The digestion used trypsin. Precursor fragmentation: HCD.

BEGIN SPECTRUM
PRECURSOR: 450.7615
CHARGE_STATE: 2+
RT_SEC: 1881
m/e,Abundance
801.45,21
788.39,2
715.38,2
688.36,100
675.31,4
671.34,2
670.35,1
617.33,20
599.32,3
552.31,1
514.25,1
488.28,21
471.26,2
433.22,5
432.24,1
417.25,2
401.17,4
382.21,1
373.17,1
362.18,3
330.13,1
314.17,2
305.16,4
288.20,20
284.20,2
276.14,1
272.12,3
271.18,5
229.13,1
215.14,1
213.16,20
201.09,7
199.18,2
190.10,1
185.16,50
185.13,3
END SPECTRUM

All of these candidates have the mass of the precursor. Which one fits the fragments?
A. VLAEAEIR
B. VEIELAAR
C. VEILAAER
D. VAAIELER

It's A: VLAEAEIR.

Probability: 99%
Peak labels:
y(2)	288.20
y(3)	417.25
y(4)	488.28
y(5)	617.33
y(6)	688.36
y(7)	801.45
b(2)	213.16
b(3)	284.20
y(2)-NH3	271.18
y(4)-NH3	471.26
y(5)-H2O	599.32
y(6)-H2O	670.35
y(6)-NH3	671.34
a(2)	185.16
internal LA	185.13
internal AE	201.09
internal AEA	272.12
internal LAE	314.17
internal EAE	330.13
internal AEAE	401.17